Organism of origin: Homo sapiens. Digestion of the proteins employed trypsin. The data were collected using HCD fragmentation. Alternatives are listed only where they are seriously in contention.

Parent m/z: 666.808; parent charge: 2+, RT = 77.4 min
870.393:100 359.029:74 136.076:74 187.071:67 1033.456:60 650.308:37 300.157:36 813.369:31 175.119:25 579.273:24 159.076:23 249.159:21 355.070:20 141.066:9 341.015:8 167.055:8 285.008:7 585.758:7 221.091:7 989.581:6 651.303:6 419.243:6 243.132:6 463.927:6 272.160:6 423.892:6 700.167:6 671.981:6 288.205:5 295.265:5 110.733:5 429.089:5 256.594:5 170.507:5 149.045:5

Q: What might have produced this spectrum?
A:
#1 GELYGYAC(+57.02)MIR - secure

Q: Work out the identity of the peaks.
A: {"y1": 175.119, "y2": 288.205, "y3": 419.243, "y4": 579.273, "y5": 650.308, "y6": 813.369, "y7": 870.393, "y8": 1033.456, "b2": 187.071, "b3": 300.157, "a2": 159.076, "a3": 272.160, "internal YG": 221.091, "internal EL": 243.132, "Imm-Y": 136.076}

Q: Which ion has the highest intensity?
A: For m/z 870.393, the assignment is y7: the last 7 residues (GYACMIR), charge 1+.

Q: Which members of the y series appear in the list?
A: y1, y2, y3, y4, y5, y6, y7 and y8.

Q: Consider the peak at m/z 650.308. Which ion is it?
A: The ion y5 accounts for m/z 650.308: the last 5 residues (ACMIR), charge 1+.